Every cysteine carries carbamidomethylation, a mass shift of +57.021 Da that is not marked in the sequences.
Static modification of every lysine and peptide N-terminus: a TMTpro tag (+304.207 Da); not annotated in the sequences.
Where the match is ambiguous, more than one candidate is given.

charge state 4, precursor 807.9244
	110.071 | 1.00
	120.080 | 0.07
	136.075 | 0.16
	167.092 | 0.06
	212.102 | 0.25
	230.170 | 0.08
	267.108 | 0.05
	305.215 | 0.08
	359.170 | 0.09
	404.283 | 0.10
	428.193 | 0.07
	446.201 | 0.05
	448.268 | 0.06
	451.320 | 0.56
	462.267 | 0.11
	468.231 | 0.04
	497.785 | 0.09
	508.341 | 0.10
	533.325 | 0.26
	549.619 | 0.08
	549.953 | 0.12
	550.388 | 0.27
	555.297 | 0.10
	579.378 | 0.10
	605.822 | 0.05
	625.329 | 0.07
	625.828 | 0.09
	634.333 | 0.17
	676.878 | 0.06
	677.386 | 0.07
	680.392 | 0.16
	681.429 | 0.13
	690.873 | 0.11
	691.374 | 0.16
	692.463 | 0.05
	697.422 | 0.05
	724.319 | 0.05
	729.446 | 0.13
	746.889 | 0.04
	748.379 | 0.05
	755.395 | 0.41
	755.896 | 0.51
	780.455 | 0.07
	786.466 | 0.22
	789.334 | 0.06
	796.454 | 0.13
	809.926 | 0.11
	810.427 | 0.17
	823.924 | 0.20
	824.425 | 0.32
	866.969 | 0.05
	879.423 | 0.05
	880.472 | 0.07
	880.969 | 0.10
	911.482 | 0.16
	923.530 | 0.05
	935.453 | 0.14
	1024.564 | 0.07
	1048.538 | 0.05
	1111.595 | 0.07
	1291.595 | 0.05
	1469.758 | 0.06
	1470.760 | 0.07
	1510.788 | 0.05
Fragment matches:
y1 451.32
y2 550.39
y3 681.43
y4 796.45
y5 911.48
y6 1024.56
y7 1111.60
y10 1469.76
b1 404.28
b2 533.33
b4 729.45
b5 786.47
b6 923.53
b6^2 462.27
b7^2 497.79
b8^2 555.30
b9^2 605.82
b10^2 634.33
b11^2 690.87
b12^2 755.40
b13^2 823.92
b13^3 549.62
b14^2 880.47
b10-18^2 625.33
PN internal 212.10
EH internal 267.11
PNF internal 359.17
PNFS internal 446.20
H immonium 110.07
F immonium 120.08
cleaved tag 305.22
b13^3 13C 549.95
b10-18^2 13C 625.83
b11^2 13C 691.37
b12^2 13C 755.90
b13^2 13C 824.43
b14^2 13C 880.97
y10 13C 1470.76
Best hit: VEPVGHADTGLEHIPNFSLDDMVK
Confidence: high
Formula: C131[13C]14H228N32[15N]4O44S
Precursor error: -3.0 ppm
Matched intensity: 77%
Bond coverage: 20 of 23
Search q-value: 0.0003
Source protein: Partitioning defective 3 homolog (PARD3, Q8TEW0)
Taxon: Homo sapiens
Order taken from the database: P3-V4, P15-F17

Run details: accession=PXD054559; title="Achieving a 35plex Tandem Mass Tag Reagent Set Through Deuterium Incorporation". Biological source: Homo sapiens. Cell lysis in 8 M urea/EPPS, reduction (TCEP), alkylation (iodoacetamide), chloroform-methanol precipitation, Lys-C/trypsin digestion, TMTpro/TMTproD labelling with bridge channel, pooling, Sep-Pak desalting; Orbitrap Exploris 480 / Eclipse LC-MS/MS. Experimental condition: material: cells. Cleavage enzyme: trypsin. The data were collected using HCD fragmentation.